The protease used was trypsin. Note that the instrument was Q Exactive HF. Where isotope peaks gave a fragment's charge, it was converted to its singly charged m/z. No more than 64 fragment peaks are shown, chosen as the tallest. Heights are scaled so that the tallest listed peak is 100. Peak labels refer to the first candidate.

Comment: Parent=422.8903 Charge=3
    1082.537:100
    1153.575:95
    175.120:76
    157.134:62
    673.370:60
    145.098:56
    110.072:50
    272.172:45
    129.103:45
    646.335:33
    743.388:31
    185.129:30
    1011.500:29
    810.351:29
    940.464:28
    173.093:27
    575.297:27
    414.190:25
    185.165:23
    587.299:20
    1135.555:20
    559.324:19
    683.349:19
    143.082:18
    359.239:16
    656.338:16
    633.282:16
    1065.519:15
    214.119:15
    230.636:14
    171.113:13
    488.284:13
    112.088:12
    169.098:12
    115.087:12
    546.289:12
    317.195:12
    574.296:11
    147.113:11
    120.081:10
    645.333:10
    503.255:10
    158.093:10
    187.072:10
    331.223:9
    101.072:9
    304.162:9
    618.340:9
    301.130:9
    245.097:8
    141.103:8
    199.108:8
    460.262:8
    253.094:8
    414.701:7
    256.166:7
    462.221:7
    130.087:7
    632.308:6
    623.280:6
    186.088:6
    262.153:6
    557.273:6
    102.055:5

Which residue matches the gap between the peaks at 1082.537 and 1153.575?
The spacing comes out at 71.038. That corresponds to alanine (A), residue mass 71.037.

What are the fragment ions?
175.120 = y1+ +R, 331.223 = y2+ +R, 460.262 = y3+ +E, 230.636 = y3++, 575.297 = y4+ +D, 414.190 = y6++ +HD, 940.464 = y7+ +L, 1011.500 = y8+ +A, 1082.537 = y9+ +A, 1153.575 = y10+ +A, 185.129 = b2+ +LA, 256.166 = b3+ +A, 158.093 = y1-NH3+, 810.351 = y6-NH3+, 462.221 = y7-NH3++, 1065.519 = y9-NH3+, 1135.555 = y10-H2O+, 157.134 = a2+, 115.087 = int AA-CO, 143.082 = int AA, 214.119 = int AAA, 253.094 = int HD, 102.055 = immonium E, 110.072 = immonium H, 112.088 = immonium R-NH3

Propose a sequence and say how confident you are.
LAAALHDDERR
Conf.: 99%
Next best: -

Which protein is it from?
Succinyl-diaminopimelate desuccinylase (dapE2, A0ABY3YYW8), residues 239 to 249.

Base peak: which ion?
m/z 1082.537 = y9+; the last 9 residues (AALHDDERR), charge 1+.